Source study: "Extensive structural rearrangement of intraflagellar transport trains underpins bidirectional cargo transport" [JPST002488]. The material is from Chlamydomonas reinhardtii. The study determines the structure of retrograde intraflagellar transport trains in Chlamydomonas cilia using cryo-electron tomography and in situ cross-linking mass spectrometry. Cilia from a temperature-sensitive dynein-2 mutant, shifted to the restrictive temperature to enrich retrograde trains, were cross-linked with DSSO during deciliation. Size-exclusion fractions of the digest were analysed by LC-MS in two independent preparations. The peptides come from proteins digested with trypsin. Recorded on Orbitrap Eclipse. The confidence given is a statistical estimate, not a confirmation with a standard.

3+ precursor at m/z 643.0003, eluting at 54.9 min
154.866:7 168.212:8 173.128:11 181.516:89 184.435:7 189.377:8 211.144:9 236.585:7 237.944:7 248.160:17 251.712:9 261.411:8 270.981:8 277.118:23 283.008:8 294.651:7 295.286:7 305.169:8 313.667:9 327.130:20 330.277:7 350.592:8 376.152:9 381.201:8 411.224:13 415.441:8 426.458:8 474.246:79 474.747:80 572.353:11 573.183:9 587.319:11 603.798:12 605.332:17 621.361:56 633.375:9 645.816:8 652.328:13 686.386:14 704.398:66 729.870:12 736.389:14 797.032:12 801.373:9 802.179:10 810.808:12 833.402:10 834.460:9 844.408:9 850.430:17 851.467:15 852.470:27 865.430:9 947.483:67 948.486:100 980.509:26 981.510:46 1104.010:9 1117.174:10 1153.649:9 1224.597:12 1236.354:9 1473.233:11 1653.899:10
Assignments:
- 248.160: y2 +TK
- 411.224: y3 +Y
- 621.361: y5 +PL
- 736.389: y6 +D
- 850.430: y7 +N
- 947.483: y8 +P
- 474.246: y8^2
- 605.332: b5
- 704.398: b6 +V
- 851.467: b7 +F
- 980.509: b8 +E
- 833.402: y7-17
- 587.319: b5-18
- 686.386: b6-18
- 327.130: int. PND
- 474.747: y8^2 M+1
Potential peptides:
1. KFIDTVFEPNDPLYTK	99%
Elemental formula: C91H135N19O27 | Precursor mass error: +0.8 ppm | Matched intensity: 43% | Cleavages seen: 9 of 15 | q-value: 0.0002 | From protein: Uncharacterized protein (CHLRE_16g658900v5, A0A2K3CTE7) | Protein positions: 1522-1537 | Species: Chlamydomonas reinhardtii | Measured neutral mass: 1925.979 Da | Residues the ladder does not order: K1-T5, P12-L13, T15-K16